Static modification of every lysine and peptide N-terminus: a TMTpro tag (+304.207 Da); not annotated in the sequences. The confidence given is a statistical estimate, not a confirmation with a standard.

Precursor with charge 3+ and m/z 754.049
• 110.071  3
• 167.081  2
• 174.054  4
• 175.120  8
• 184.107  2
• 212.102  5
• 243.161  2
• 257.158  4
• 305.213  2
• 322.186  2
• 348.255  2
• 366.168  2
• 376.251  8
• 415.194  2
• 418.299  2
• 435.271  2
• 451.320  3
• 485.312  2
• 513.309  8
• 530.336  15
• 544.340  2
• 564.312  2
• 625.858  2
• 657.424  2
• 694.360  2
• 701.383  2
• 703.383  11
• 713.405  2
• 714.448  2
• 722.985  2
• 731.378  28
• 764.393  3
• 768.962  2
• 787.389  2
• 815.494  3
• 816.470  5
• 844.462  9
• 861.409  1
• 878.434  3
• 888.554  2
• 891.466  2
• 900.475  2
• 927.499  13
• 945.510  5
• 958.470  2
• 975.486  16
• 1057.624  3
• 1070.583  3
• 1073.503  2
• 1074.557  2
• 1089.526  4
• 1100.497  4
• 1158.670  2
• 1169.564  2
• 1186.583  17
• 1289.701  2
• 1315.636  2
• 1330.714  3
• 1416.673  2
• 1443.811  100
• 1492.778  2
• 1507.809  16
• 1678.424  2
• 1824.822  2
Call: AHW(diox)LTEPNPNAEELFR
How sure: 0.90
Could also be: none
Calculated mass: 2259.1245 Da; Matched intensity: 47%; Bond coverage: 14 of 15; Protein match: Ryanodine receptor 1 (Ryr1, E9PZQ0); Protein positions: 3422-3437; Species: Mus musculus; Neutral mass: 2259.125 Da; Stretches of unproven order: A11-E12
Peak assignments: immonium H (110.071) | y1 (175.120) | internal PN-28 (184.107) | internal PN (212.102) | b2(2+) (257.158) | tag ion (305.213) | y2 (322.186) | a1 (348.255) | b1 (376.251) | y3 (435.271) | a2 (485.312) | b2 (513.309) | y4 (564.312) | a3 (703.383) | b3 (731.378) | y6 (764.393) | a4 (816.470) | b4 (844.462) | y7-17 (861.409) | y7 (878.434) | b5-18 (927.499) | b5 (945.510) | y8-17 (958.470) | y8 (975.486) | b6 (1074.557) | y9 (1089.526) | y10-17 (1169.564) | y10 (1186.583) | y11 (1315.636) | y12 (1416.673)

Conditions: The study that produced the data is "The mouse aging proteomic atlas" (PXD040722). Material from Mus musculus was analysed. The proteins underwent trypsin digestion. Data were collected on Orbitrap Fusion Lumos.